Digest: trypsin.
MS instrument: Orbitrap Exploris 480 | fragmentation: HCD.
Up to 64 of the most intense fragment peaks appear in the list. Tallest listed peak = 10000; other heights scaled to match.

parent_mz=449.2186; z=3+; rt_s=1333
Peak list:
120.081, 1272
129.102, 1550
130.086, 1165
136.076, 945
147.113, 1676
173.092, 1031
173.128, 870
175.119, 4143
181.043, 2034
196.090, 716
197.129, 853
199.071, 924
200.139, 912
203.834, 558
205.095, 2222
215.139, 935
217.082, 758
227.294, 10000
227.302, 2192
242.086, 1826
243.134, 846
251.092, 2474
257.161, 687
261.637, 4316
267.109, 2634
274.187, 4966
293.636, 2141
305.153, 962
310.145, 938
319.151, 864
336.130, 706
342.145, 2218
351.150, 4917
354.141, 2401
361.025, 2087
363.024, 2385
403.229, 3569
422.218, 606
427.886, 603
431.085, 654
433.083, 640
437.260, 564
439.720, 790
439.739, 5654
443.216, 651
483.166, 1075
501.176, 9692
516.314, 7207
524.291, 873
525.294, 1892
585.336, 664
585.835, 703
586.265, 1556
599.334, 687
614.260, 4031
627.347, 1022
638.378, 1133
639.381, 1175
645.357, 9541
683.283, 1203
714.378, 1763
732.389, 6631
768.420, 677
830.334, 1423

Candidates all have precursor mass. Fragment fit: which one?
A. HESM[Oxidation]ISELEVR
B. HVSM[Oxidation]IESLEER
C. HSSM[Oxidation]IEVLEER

(A)
Matched b and y fragment ions: 14 for A, 2 for B and 4 for C.

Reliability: 99%
Fragment ions:
175.119: y1
274.187: y2
403.229: y3
516.314: y4
645.357: y5
732.389: y6
267.109: b2
354.141: b3
501.176: b4
251.092: b4(2+)
614.260: b5
351.150: b6(2+)
830.334: b7
586.265: b10(2+)
257.161: y2-NH3
627.347: y5-H2O
714.378: y6-H2O
336.130: b3-H2O
483.166: b4-H2O
242.086: b4-H2O(2+)
683.283: b6-H2O
342.145: b6-H2O(2+)
427.886: prec-CH4SO(3+)
443.216: prec-H2O(3+)
199.071: internal ES-H2O
215.139: internal EL-CO
217.082: internal ES
243.134: internal EL